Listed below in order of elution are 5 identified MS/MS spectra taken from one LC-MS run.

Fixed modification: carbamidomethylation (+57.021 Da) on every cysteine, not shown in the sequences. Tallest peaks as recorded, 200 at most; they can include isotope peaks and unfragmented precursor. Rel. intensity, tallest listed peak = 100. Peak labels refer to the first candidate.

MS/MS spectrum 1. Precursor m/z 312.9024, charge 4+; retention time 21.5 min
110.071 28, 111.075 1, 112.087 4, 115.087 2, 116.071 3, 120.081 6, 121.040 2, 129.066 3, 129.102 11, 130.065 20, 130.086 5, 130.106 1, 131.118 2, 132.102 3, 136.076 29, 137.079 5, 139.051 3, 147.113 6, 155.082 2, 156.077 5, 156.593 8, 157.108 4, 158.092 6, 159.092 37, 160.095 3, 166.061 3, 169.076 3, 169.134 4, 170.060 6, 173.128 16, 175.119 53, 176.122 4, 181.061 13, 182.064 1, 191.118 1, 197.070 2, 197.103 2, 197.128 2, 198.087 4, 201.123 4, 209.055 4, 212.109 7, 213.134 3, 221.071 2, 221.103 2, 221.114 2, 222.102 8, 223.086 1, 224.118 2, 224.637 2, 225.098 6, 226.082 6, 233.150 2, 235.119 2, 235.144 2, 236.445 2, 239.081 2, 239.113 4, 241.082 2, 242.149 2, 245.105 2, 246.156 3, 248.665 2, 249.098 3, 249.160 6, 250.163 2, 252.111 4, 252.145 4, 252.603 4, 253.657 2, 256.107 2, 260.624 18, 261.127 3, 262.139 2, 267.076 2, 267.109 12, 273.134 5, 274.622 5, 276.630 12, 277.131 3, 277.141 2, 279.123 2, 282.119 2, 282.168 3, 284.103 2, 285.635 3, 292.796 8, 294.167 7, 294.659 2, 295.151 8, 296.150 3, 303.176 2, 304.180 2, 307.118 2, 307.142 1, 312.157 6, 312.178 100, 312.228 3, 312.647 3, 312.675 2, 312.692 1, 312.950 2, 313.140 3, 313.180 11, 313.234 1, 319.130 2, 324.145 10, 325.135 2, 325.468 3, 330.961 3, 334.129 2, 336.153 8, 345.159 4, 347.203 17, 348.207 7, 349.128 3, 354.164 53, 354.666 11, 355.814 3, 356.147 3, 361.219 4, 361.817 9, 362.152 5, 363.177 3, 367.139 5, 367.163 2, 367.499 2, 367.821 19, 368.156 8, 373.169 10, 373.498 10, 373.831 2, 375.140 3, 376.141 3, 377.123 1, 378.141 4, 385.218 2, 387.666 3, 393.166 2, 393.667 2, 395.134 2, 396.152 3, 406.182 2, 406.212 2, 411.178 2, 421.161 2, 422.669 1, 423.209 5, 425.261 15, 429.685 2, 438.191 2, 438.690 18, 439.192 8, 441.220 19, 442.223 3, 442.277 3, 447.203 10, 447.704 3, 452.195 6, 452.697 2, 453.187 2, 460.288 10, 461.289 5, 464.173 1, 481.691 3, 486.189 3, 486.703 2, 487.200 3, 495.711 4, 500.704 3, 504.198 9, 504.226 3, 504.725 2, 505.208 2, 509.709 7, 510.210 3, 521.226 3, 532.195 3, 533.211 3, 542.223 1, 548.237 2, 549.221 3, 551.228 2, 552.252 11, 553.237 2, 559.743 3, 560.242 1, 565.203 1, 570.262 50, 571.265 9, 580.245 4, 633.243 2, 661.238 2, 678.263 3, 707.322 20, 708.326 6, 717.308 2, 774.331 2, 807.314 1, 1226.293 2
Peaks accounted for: 175.12 (y1) | 156.59 (y2++) | 441.22 (y3) | 221.11 (y3++) | 570.26 (y4) | 285.64 (y4++) | 707.32 (y5) | 354.16 (y5++) | 236.45 (y5+++) | 447.20 (y6++) | 504.23 (y7++) | 242.15 (b2) | 157.11 (y1-H2O) | 158.09 (y1-NH3) | 294.17 (y2-H2O) | 295.15 (y2-NH3) | 423.21 (y3-H2O) | 212.11 (y3-H2O++) | 552.25 (y4-H2O) | 553.24 (y4-NH3) | 276.63 (y4-H2O++) | 345.16 (y5-H2O++) | 438.69 (y6-NH3++) | 495.71 (y7-NH3++) | 559.74 (y8-NH3++) | 239.11 (HE-CO internal) | 249.10 (HE-H2O internal) | 267.11 (HE internal) | 296.15 (WH-CO internal) | 324.15 (WH internal) | 378.14 (HEE-H2O internal) | 396.15 (HEE internal) | 438.19 (NWH internal) | 453.19 (WHE internal) | 533.21 (HEEH internal) | 110.07 (imm. H) | 112.09 (imm. R-NH3) | 159.09 (imm. W) | 111.08 (imm. H isotope) | 160.10 (imm. W isotope) | 176.12 (y1 isotope) | 277.13 (y4-H2O++ isotope) | 354.67 (y5++ isotope) | 439.19 (y6-NH3++ isotope) | 442.22 (y3 isotope) | 447.70 (y6++ isotope) | 504.73 (y7++ isotope) | 560.24 (y8-NH3++ isotope) | 571.27 (y4 isotope) | 708.33 (y5 isotope)
Match: IQNWHEEHR
Match probability: 99%
Other contenders: none
Calculated monoisotopic mass: 1247.5796 Da
Mass error: +0.7 ppm
Share of listed intensity explained: 41%

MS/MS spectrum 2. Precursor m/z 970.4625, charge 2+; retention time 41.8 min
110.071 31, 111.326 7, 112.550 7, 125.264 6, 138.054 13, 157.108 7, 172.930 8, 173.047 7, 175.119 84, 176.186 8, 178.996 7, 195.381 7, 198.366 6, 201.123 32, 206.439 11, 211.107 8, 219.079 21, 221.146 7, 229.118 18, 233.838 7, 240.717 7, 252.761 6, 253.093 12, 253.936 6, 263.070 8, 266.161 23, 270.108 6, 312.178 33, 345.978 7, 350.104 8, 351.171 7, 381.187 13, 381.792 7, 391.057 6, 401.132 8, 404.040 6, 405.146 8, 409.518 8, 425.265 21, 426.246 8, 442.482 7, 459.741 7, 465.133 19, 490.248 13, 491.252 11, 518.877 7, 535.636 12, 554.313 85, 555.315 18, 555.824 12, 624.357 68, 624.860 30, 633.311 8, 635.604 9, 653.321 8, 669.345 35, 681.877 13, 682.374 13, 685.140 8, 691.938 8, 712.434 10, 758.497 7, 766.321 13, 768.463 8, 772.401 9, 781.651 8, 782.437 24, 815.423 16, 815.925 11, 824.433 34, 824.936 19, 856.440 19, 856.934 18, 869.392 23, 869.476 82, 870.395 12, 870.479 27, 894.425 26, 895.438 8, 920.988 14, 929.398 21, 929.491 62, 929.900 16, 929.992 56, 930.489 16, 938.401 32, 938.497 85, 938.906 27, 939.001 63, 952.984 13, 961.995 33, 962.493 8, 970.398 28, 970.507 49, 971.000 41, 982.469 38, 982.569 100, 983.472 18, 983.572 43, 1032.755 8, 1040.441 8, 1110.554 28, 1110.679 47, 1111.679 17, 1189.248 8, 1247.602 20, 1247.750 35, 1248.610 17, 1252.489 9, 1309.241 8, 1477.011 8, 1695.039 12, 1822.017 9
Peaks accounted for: 175.12 (y1) | 312.18 (y2) | 425.27 (y3) | 554.31 (y4) | 669.35 (y5) | 555.82 (y9++) | 624.36 (y10++) | 681.88 (y11++) | 229.12 (b2) | 157.11 (y1-H2O) | 211.11 (b2-H2O) | 201.12 (a2) | 350.10 (SM[+15.9949]D internal) | 465.13 (SM[+15.9949]DD internal) | 110.07 (imm. H) | 555.32 (y4 isotope) | 624.86 (y10++ isotope) | 682.37 (y11++ isotope)
Match: EVSM[+15.9949]DDHKLSLDELHR
Match probability: 90%
Other contenders: none
Calculated monoisotopic mass: 1938.9105 Da
Mass error: -0.0 ppm
Share of listed intensity explained: 24%

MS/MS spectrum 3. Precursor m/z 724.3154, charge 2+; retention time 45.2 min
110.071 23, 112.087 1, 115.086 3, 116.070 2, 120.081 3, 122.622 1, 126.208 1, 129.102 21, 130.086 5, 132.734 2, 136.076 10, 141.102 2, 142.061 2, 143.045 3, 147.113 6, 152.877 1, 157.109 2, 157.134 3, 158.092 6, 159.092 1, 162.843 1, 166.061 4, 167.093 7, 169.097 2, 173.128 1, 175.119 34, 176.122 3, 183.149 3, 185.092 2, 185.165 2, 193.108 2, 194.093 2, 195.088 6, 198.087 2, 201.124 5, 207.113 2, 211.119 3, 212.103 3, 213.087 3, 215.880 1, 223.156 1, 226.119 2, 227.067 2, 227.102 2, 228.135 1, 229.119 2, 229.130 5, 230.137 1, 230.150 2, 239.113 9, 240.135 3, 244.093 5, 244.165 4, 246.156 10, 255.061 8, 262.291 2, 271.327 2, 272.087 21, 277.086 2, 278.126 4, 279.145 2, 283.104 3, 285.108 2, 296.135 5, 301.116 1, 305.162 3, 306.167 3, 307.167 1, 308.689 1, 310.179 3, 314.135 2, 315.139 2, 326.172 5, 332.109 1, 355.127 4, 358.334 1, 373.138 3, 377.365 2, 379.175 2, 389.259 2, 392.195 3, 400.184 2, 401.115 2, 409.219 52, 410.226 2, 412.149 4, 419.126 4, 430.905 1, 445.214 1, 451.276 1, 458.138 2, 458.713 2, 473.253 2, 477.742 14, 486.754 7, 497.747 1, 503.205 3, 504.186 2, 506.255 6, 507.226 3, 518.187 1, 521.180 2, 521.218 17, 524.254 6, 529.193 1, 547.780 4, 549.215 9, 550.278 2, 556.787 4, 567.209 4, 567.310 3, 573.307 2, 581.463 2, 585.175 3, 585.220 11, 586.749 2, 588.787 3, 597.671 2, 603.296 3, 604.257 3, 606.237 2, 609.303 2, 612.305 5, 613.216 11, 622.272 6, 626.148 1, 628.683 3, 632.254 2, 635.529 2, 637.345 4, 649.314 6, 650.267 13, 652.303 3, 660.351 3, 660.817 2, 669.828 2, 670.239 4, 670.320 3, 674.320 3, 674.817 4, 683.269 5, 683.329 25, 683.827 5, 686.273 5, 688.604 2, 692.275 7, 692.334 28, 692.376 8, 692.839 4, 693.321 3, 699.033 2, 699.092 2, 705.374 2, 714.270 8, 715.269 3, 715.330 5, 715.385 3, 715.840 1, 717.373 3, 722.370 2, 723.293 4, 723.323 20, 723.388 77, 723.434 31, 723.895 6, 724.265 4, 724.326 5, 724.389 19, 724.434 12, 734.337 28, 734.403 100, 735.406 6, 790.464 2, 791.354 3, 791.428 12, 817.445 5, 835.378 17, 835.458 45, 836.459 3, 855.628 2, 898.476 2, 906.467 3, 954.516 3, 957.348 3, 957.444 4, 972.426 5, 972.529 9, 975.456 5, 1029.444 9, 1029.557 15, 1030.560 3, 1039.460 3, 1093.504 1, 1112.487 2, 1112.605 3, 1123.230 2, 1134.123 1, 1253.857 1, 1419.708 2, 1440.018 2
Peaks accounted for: 175.12 (y1) | 246.16 (y2) | 409.22 (y3) | 524.25 (y4) | 637.35 (y5) | 734.40 (y6) | 486.75 (y8++) | 419.13 (b3) | 613.22 (b5) | 714.27 (b6) | 157.11 (y1-H2O) | 158.09 (y1-NH3) | 229.13 (y2-NH3) | 392.20 (y3-NH3) | 507.23 (y4-NH3) | 717.37 (y6-NH3) | 477.74 (y8-H2O++) | 506.26 (y9-H2O++) | 401.12 (b3-H2O) | 458.14 (b4-H2O) | 715.33 (parent-H2O++) | 724.33 (parent++) | 278.13 (GHT-H2O internal) | 296.14 (GHT internal) | 326.17 (PLD internal) | 110.07 (imm. H) | 112.09 (imm. R-NH3) | 136.08 (imm. Y) | 176.12 (y1 isotope) | 715.27 (b6 isotope) | 735.41 (y6 isotope)
Match: [+43.0058]-N[+0.9840]EMGHTPLDYAR
Match probability: 99%
Other contenders: none
Calculated monoisotopic mass: 1446.6198 Da
Mass error: -2.4 ppm
Share of listed intensity explained: 30%

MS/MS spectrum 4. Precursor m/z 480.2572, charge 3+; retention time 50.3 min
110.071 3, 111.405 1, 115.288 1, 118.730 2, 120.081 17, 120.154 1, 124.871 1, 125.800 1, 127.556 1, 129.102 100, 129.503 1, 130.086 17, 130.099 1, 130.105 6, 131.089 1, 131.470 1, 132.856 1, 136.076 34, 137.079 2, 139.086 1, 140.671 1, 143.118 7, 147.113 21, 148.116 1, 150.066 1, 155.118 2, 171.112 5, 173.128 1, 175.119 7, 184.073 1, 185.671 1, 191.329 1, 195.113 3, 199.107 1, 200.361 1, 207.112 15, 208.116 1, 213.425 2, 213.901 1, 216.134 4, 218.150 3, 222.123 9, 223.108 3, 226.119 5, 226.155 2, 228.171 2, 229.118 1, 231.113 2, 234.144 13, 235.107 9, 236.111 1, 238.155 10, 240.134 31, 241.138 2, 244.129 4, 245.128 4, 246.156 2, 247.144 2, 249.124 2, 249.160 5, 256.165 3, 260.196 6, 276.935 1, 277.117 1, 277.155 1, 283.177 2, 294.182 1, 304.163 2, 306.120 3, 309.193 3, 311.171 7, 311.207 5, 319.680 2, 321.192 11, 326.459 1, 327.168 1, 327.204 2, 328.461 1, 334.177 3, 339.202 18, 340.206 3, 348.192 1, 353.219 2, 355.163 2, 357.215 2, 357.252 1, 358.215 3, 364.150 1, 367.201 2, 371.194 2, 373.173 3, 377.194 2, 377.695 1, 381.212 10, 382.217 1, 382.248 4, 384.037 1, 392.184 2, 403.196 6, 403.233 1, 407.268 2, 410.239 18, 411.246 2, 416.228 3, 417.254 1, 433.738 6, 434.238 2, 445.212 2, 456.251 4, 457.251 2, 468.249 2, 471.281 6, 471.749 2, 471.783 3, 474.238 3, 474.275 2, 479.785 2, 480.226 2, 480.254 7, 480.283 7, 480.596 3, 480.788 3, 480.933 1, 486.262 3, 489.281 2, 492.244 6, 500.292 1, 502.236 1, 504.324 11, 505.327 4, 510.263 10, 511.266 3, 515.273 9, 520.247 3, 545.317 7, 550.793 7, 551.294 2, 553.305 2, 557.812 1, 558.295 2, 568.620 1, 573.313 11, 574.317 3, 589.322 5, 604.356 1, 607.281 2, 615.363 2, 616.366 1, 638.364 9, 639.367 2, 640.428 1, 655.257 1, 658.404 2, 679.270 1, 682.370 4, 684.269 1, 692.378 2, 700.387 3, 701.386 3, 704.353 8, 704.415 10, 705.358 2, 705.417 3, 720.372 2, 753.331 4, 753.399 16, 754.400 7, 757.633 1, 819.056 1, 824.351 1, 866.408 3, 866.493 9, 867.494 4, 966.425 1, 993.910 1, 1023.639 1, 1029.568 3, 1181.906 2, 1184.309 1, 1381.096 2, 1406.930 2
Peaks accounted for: 147.11 (y1) | 234.14 (y2) | 381.21 (y3) | 510.26 (y4) | 638.36 (y5) | 319.68 (y5++) | 377.19 (y6++) | 433.74 (y7++) | 515.27 (y8++) | 550.79 (y9++) | 240.13 (b2) | 339.20 (b3) | 410.24 (b4) | 573.31 (b5) | 129.10 (y1-H2O) | 130.09 (y1-NH3) | 216.13 (y2-H2O) | 492.24 (y4-H2O) | 311.17 (y5-NH3++) | 222.12 (b2-H2O) | 223.11 (b2-NH3) | 321.19 (b3-H2O) | 456.25 (b8-H2O++) | 311.21 (a3) | 382.25 (a4) | 143.12 (VA-CO internal) | 171.11 (VA internal) | 207.11 (AY-CO internal) | 228.17 (KV internal) | 229.12 (LD internal) | 235.11 (AY internal) | 244.13 (DK internal) | 249.12 (EF-CO internal) | 249.16 (YL-CO internal) | 277.12 (EF internal) | 277.16 (YL internal) | 334.18 (VAY internal) | 348.19 (AYL internal) | 355.16 (DKE-H2O internal) | 357.22 (LDK internal) | 364.15 (EFS internal) | 373.17 (DKE internal) | 392.18 (YLD internal) | 120.08 (imm. F) | 136.08 (imm. Y) | 131.09 (y1-NH3 isotope) | 137.08 (imm. Y isotope) | 148.12 (y1 isotope) | 208.12 (AY-CO internal isotope) | 236.11 (AY internal isotope) | 241.14 (b2 isotope) | 340.21 (b3 isotope) | 377.70 (y6++ isotope) | 382.22 (y3 isotope) | 411.25 (b4 isotope) | 434.24 (y7++ isotope) | 511.27 (y4 isotope) | 551.29 (y9++ isotope) | 574.32 (b5 isotope) | 639.37 (y5 isotope)
Match: [-17.0265]-QKVAYLDKEFSK
Match probability: 99%
Other contenders: none
Calculated monoisotopic mass: 1437.7504 Da
Mass error: -0.4 ppm
Share of listed intensity explained: 60%

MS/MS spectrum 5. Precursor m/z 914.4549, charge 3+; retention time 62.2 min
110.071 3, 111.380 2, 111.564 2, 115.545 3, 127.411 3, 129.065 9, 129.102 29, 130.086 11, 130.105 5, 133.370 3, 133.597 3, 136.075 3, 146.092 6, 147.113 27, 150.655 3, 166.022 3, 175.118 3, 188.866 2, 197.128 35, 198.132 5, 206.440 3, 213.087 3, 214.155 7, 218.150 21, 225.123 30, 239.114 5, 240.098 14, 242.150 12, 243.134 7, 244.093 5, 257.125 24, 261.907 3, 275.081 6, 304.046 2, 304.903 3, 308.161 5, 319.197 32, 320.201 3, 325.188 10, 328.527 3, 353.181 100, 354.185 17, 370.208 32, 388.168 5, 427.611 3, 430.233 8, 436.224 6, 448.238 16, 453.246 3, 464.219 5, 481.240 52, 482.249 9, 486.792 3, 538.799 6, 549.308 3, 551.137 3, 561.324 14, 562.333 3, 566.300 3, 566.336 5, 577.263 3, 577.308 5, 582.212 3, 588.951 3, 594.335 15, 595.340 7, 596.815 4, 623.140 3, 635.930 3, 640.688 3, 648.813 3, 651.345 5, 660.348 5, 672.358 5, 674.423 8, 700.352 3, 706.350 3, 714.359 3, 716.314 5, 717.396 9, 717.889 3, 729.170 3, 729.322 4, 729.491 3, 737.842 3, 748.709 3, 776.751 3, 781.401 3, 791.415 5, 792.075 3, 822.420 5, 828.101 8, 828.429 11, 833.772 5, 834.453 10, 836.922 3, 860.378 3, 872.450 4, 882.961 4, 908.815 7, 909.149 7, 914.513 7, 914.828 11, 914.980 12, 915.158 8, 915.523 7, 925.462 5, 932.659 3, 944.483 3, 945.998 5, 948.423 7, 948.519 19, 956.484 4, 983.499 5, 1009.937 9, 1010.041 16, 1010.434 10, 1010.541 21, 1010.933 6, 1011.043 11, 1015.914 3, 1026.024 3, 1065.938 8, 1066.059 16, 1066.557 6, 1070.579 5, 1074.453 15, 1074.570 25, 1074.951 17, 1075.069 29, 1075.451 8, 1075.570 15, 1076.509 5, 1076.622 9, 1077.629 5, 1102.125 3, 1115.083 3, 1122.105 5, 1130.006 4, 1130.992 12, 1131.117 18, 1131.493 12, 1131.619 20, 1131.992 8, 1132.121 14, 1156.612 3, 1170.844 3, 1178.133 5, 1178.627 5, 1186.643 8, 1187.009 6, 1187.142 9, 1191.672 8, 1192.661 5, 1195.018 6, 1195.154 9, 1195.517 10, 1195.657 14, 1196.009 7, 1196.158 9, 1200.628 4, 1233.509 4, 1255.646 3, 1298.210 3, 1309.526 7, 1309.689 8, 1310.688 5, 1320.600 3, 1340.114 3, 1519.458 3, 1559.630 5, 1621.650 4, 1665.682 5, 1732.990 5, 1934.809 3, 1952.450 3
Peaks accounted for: 147.11 (y1) | 218.15 (y2) | 319.20 (y3) | 448.24 (y4) | 561.32 (y5) | 225.12 (b2) | 353.18 (b3) | 481.24 (b4) | 129.10 (y1-H2O) | 130.09 (y1-NH3) | 430.23 (y4-H2O) | 464.22 (b4-NH3) | 197.13 (a2) | 325.19 (a3) | 453.25 (a4) | 370.21 (IQQ internal) | 388.17 (NCL internal) | 130.11 (y1-H2O isotope) | 198.13 (a2 isotope) | 320.20 (y3 isotope) | 354.19 (b3 isotope) | 562.33 (y5 isotope)
Match: [-17.0265]-QIQQLESNNRDLQDKNCLLETAK
Match probability: 99%
Other contenders: none
Calculated monoisotopic mass: 2740.3450 Da
Mass error: -0.8 ppm
Share of listed intensity explained: 32%

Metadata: Species of origin: Homo sapiens. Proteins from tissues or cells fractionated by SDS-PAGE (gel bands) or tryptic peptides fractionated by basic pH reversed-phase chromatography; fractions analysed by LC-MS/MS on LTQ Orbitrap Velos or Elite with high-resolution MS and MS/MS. Experimental condition: clinical group: histologically normal; time: adult; material: frontal cortex; extract: basic reversed-phase peptide fractionation; method: basic reversed-phase fractionation, LTQ Orbitrap Elite; fraction: 23. Digest: trypsin. Fragmentation method: HCD.